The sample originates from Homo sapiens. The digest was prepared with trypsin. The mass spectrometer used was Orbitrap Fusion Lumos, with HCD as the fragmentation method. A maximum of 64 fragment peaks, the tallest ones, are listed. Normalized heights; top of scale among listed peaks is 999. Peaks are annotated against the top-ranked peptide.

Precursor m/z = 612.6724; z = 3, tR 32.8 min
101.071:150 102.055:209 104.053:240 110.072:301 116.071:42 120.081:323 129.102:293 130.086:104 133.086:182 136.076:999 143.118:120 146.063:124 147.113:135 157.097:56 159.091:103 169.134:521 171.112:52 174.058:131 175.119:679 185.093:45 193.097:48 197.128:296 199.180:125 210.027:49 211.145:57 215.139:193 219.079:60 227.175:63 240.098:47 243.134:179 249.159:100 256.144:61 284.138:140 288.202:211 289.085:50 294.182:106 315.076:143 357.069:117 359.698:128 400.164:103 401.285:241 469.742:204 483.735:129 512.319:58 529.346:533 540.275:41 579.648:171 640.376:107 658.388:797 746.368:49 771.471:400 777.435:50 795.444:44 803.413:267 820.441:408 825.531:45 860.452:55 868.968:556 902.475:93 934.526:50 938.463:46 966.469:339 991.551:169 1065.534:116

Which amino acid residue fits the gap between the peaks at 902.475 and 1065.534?
They sit 163.059 apart, and that matches tyrosine (Y) (residue mass 163.063).

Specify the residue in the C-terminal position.
Arginine (R).

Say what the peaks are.
101.071 Imm-Q; 102.055 Imm-E; 136.076 Imm-Y; 143.118 internal-LG-CO; 157.097 internal-PS-CO; 169.134 a2; 171.112 internal-LG; 175.119 y1; 185.093 internal-PS; 197.128 b2; 199.180 internal-LL-CO; 215.139 internal-LE-CO; 227.175 internal-LL; 243.134 internal-LE; 288.202 y2; 401.285 y3; 512.319 y4-NH3; 529.346 y4; 579.648 y14³⁺; 640.376 y5-H2O; 658.388 y5; 771.471 y6; 820.441 y13²⁺; 860.452 y14-NH3²⁺; 868.968 y14²⁺; 902.475 b8; 934.526 y7; 991.551 y8; 1065.534 b9

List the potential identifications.
1. VPSERYLGYLEQLLR (prob. 0.99)